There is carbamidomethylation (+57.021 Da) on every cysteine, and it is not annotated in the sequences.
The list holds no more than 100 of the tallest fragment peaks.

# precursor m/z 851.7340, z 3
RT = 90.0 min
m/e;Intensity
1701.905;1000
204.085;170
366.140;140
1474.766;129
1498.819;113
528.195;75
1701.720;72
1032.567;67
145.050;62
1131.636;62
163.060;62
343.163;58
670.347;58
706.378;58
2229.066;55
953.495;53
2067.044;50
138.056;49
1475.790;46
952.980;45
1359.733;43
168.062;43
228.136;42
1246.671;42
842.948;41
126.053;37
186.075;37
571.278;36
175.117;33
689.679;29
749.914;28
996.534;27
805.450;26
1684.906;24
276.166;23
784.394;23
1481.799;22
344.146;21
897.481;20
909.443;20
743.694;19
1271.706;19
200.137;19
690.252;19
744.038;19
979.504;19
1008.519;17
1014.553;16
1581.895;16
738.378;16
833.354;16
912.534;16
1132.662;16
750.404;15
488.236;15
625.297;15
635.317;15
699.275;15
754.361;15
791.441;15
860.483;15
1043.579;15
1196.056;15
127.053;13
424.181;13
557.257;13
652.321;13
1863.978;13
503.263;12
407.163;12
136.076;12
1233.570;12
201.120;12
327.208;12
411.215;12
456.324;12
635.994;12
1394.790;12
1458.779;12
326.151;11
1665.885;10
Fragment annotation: 175.117 [y1 +R]; 276.166 [y2 +T]; 1043.579 [y9]; 1271.706 [y11 +DL]; 228.136 [b2 +NL]; 343.163 [b3 +D]; 571.278 [b5 +LD]; 670.347 [b6 +V]; 784.394 [b7 +N]; 897.481 [b8 +L]; 996.534 [b9 +V]; 652.321 [b6-H2O]; 979.504 [b9-NH3]; 200.137 [a2]; 138.056 [oxonium HexNAc fragment]; 186.075 [oxonium HexNAc-H2O]; 204.085 [oxonium HexNAc]; 366.140 [oxonium HexHexNAc]; 528.195 [oxonium Hex2HexNAc]; 689.679 [Y3^3]; 743.694 [Y4^3]; 749.914 [Y0^2]; 952.980 [Y2^2]; 1196.056 [Y5^2]; 1498.819 [Y0]; 1701.905 [Y1]; 2067.044 [Y3]; 2229.066 [Y4]; 344.146 [int. DLD]
Suggested sequence: NLDLDVNLVN[Glycan:HexNAc2Hex4]ITR
Confidence: strong, 90%
Not ruled out: none close
Modifications: an N-glycan of composition HexNAc2Hex4 on N10 | Molecular formula: C104H177N21O52 | Theoretical neutral mass: 2552.1851 Da | Bonds covered: 10 of 12 | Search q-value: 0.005 | Precursor neutral mass: 2552.180 Da

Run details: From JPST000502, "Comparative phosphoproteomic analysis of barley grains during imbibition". Conditions of this sample: organism: Hordeum vulgare; strain: Golden Promise; material: embryo; extract: phosphopeptide enrichment (HAMMOC, titania). Protease: trypsin. Instrument = TripleTOF 5600.